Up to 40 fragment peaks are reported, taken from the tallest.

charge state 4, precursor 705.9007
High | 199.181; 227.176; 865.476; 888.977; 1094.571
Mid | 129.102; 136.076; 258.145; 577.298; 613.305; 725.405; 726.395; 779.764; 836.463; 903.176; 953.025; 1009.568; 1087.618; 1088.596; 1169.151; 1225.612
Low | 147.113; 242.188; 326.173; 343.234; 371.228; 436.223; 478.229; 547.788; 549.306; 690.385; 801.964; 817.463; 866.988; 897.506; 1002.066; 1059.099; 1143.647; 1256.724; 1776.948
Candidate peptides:
1) ILSGLYGVLKPLDLIMPYRLEMGTK 99%
Mods: none
Formula: C131H218N30O34S2
Precursor error: +1.6 ppm
Intensity explained: 88%
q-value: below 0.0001
Protein: UPF0246 protein Celly_0562 (Celly_0562, F0RAK4)
Order not shown by the fragments: P11-D13, P17-E21, M22-T24
Ion assignments:
ion	m/z
y1-H2O	129.102
immonium Y	136.076
y1	147.113
a2	199.181
b2	227.176
int LK	242.188
int LSG	258.145
int PLD	326.173
a4	343.234
b4	371.228
y4	436.223
y9++	547.788
y10++	613.305
y19+++	725.405
y12++	726.395
y20+++	779.764
y21+++	817.463
y22+++	836.463
y23+++	865.476
y15++	888.977
y24+++	903.176
y16++	953.025
y17++	1009.568
y18++	1059.099
y19++	1087.618
y9	1094.571
y20++	1169.151
y10	1225.612
y15	1776.948

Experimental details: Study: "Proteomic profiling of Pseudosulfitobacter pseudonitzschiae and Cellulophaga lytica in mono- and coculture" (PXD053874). The study covers Cellulophaga lytica and Pseudosulfitobacter pseudonitzschiae. Recorded for this sample: material: cells from agar colonies; medium: RMAR agar (1.2% agar). Digestion enzyme: trypsin. Instrument: Orbitrap Exploris 480, HCD.